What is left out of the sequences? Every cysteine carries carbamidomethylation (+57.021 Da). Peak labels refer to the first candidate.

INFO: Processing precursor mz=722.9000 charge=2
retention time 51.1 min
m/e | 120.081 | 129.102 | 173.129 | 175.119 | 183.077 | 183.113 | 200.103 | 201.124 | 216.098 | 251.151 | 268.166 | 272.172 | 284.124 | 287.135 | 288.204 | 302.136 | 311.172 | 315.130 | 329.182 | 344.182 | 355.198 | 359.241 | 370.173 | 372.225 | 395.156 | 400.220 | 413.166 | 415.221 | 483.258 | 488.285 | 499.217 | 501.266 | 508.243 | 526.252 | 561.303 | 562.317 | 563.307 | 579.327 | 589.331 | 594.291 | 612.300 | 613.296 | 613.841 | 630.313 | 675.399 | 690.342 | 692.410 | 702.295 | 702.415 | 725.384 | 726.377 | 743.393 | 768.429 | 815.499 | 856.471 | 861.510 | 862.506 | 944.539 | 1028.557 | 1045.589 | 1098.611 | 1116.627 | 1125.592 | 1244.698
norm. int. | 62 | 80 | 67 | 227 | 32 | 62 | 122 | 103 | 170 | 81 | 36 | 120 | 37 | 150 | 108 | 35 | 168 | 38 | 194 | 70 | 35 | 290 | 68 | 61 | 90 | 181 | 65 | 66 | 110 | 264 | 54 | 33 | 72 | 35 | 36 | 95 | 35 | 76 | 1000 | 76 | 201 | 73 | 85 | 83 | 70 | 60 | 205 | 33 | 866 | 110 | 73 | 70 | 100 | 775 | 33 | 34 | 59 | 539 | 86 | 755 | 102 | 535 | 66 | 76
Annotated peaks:
ion	m/z
y1 +R	175.12
y2 +L	288.20
y3 +A	359.24
y4 +Q[+0.9840]	488.29
y5 +T	589.33
y6 +I	702.42
y7 +L	815.50
y8 +E	944.54
y9 +T	1045.59
y10 +A	1116.63
y11 +Q	1244.70
b2 +LS	201.12
b3 +Q	329.18
b4 +A	400.22
b5 +T	501.27
b6 +E	630.31
b7 +L	743.39
b8 +I	856.47
y9-NH3	1028.56
y10-H2O	1098.61
y11-H2O++	613.84
b2-H2O	183.11
b3-H2O	311.17
b5-H2O	483.26
b6-H2O	612.30
b7-H2O	725.38
a2	173.13
a4	372.23
internal QA	200.10
internal SQ	216.10
internal ATE-H2O	284.12
internal SQA	287.14
internal ATE	302.14
internal TEL	344.18
internal ATEL	415.22
Proposed peptide: LSQATELITQ[+0.9840]ALR (prob. 0.90)
Modified residues: deamidation on Q10
Formula: C62H109N17O22
Calculated monoisotopic mass: 1443.7933 Da
Intensity explained: 80%
Backbone bonds with an ion: 11 of 12
Taxon: Homo sapiens
Neutral mass: 1443.785 Da
Residues the ladder does not order: L1-S2

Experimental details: This sample is of Homo sapiens origin. Note that fragmentation was by HCD.